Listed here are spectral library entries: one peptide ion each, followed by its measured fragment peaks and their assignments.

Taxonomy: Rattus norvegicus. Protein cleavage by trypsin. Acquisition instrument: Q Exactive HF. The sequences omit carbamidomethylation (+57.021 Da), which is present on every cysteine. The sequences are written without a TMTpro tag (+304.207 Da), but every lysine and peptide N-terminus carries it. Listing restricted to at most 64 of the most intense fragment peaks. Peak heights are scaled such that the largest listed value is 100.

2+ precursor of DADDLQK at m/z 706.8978
mz[1413.791]=100.0
mz[1257.668]=88.7
mz[1252.652]=55.2
mz[721.332]=33.0 b4
mz[451.320]=16.2 y1
mz[834.416]=16.1 b5
mz[692.463]=15.9 y3
mz[1240.651]=13.6
mz[420.241]=13.1 b1
mz[606.305]=11.7 b3
mz[963.478]=11.0
mz[903.485]=10.7
mz[230.170]=9.2
mz[579.379]=8.8 y2
mz[1184.628]=7.6
mz[994.557]=7.6
mz[305.214]=7.3 whole tag
mz[1109.583]=6.3
mz[808.493]=6.1
mz[962.475]=6.1 b6
mz[1234.634]=5.9
mz[807.488]=5.2 y4
mz[796.426]=4.7
mz[832.449]=4.7
mz[233.180]=4.6
mz[388.288]=4.4
mz[238.119]=4.3
mz[1284.661]=3.7
mz[1028.503]=3.6
mz[1394.778]=3.2
mz[993.553]=3.2 y6
mz[981.489]=3.2
mz[110.071]=3.1
mz[814.438]=3.0
mz[433.273]=2.9
mz[323.225]=2.9
mz[491.278]=2.9 b2
mz[1180.615]=2.8
mz[167.081]=2.7
mz[490.294]=2.7
mz[562.350]=2.6 y2-NH3
mz[885.476]=2.6
mz[875.491]=2.4
mz[1236.635]=2.4
mz[980.489]=2.3
mz[923.519]=2.3
mz[745.416]=2.2
mz[185.092]=2.2
mz[644.369]=2.0
mz[232.177]=1.9
mz[935.483]=1.9
mz[1020.478]=1.8
mz[256.129]=1.8
mz[1223.628]=1.7
mz[698.886]=1.6
mz[839.435]=1.6
mz[1227.649]=1.6
mz[407.723]=1.5
mz[422.203]=1.4
mz[852.446]=1.3
mz[922.517]=1.3 y5
mz[443.241]=1.2
mz[934.480]=1.2 a6
mz[1163.600]=1.2
P(correct): 0.99

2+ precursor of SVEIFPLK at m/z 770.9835
mz[1540.960]=100.0 parent
mz[661.458]=91.7 y3
mz[880.510]=59.5 b5
mz[733.442]=57.5 b4
mz[620.358]=56.8 b3
mz[1384.840]=46.4
mz[808.526]=41.8 y4
mz[451.320]=36.6 y1
mz[1379.824]=36.3
mz[392.247]=19.6 b1
mz[230.170]=13.3
mz[852.516]=11.3 a5
mz[491.315]=11.0 b2
mz[305.215]=10.4 whole tag
mz[705.448]=9.9 a4
mz[921.610]=8.7 y5
mz[1090.649]=7.9 b7
mz[1050.653]=7.7 y6
mz[120.081]=7.5 F immonium
mz[110.071]=7.3
mz[592.363]=6.3 a3
mz[506.338]=6.0
mz[564.404]=5.9 y2
mz[233.180]=5.6
mz[501.321]=5.0
mz[388.289]=4.7
mz[463.321]=4.4 a2
mz[1366.827]=4.4
mz[323.225]=4.3
mz[1149.723]=4.1 y7
mz[1522.948]=4.0
mz[1236.754]=3.9
mz[1311.799]=3.9
mz[977.564]=3.6 b6
mz[653.406]=3.6
mz[720.423]=3.6
mz[136.076]=3.2
mz[648.391]=3.1
mz[232.177]=2.8
mz[364.252]=2.8 a1
mz[660.455]=2.7
mz[1373.677]=2.6
mz[159.092]=2.6
mz[1308.789]=2.6
mz[473.304]=2.5 b2-H2O
mz[695.392]=2.5
mz[1361.810]=2.4
mz[1486.763]=2.3
mz[500.322]=2.1
mz[862.501]=2.1 b5-H2O
mz[732.442]=2.0
mz[1062.654]=1.9 a7
mz[505.335]=1.9
mz[226.119]=1.9
mz[440.283]=1.9
mz[348.257]=1.8
mz[183.149]=1.8
mz[619.353]=1.7
mz[1155.676]=1.6
mz[175.119]=1.6
mz[1032.643]=1.5 y6-H2O
mz[432.294]=1.5
mz[538.352]=1.5
mz[504.331]=1.5
P(correct): 0.99

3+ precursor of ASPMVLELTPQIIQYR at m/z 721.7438
mz[917.521]=100.0 y7
mz[790.445]=88.8 b5
mz[691.377]=70.4 b4
mz[1018.569]=27.3 y8
mz[903.529]=19.6 b6
mz[1032.572]=18.7 b7
mz[1131.653]=15.9 y9
mz[463.284]=14.8 b2
mz[120.081]=13.5
mz[1260.696]=11.7 y10
mz[451.320]=10.4
mz[226.119]=9.9 internal PQ
mz[820.468]=9.5 y6
mz[243.134]=9.0 internal LE
mz[579.324]=8.5 y4
mz[692.415]=8.4 y5
mz[762.451]=8.2 a5
mz[339.203]=7.8 internal PQI
mz[598.389]=7.6
mz[560.336]=7.5 b3
mz[974.542]=7.2
mz[2806.495]=6.9
mz[2018.110]=6.9
mz[175.119]=6.4 y1
mz[376.252]=6.3 b1
mz[1242.680]=6.0 y10-H2O
mz[215.139]=5.8 internal LT
mz[849.447]=5.2
mz[900.495]=5.2 y7-NH3
mz[532.341]=4.9 a3
mz[663.382]=4.8 a4
mz[445.273]=4.8 b2-H2O
mz[1405.746]=4.6
mz[1373.781]=4.5 y11
mz[110.071]=4.5
mz[323.225]=4.3
mz[542.326]=4.3 b3-H2O
mz[466.241]=4.2 y3
mz[2155.174]=4.2
mz[1706.888]=3.9
mz[2318.234]=3.6
mz[305.214]=3.4 whole tag
mz[2431.319]=3.4
mz[326.168]=3.2
mz[1113.641]=3.1 y9-H2O
mz[803.441]=3.0 y6-NH3
mz[564.405]=3.0
mz[136.076]=2.9 Y immonium
mz[338.183]=2.9 y2
mz[203.103]=2.9
mz[711.474]=2.8
mz[1518.825]=2.6
mz[990.510]=2.5
mz[1246.702]=2.5 b9
mz[388.290]=2.4
mz[1004.577]=2.4 a7
mz[1990.129]=2.3
mz[230.170]=2.2
mz[573.340]=2.1
mz[1145.657]=2.1 b8
mz[623.347]=2.1
mz[115.087]=2.0
mz[213.160]=2.0 internal VL
mz[1355.767]=2.0 y11-H2O
P(correct): 0.99